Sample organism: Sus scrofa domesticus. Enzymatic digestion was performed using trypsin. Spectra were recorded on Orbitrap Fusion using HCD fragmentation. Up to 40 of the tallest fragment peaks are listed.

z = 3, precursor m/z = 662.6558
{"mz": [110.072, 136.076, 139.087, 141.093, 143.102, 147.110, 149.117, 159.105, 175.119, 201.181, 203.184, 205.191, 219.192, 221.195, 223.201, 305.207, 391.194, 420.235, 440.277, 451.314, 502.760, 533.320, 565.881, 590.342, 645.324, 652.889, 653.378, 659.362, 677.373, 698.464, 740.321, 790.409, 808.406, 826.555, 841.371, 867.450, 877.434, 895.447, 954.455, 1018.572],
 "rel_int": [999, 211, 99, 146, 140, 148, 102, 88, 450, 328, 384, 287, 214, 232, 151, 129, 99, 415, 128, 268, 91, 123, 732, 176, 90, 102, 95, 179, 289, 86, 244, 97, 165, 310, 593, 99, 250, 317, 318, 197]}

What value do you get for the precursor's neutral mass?
A neutral mass of 1984.946 Da follows from (m/z − 1.00728) × 3.

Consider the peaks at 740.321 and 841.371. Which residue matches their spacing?
The gap amounts to 101.050; the matching residue is threonine (T) at residue mass 101.048.

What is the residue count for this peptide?
15 residues in total.

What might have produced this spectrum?
1. [iTRAQ8plex]-DLGSMSHLTGYETDR (prob. 99%)

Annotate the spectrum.
imm H = 110.072; imm Y = 136.076; y(1) = 175.119; y(3) = 391.194; b(1) = 420.235; b(2) = 533.320; b(3) = 590.342; b(4)-18 = 659.362; b(4) = 677.373; y(6) = 740.321; b(5)-18 = 790.409; b(5) = 808.406; y(7) = 841.371; a(6) = 867.450; b(6)-18 = 877.434; b(6) = 895.447; y(8) = 954.455

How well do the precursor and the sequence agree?
Theoretical m/z 662.6562; mass error -0.6 ppm.

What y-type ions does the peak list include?
y1, y3, y6, y7 and y8.

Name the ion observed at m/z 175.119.
Ion y(1) is the peak at m/z 175.119: the last residue (R), charge 1+.

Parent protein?
Ubiquinone biosynthesis monooxygenase COQ6, mitochondrial (COQ6, A0A4X1TJ42), residues 403 to 417.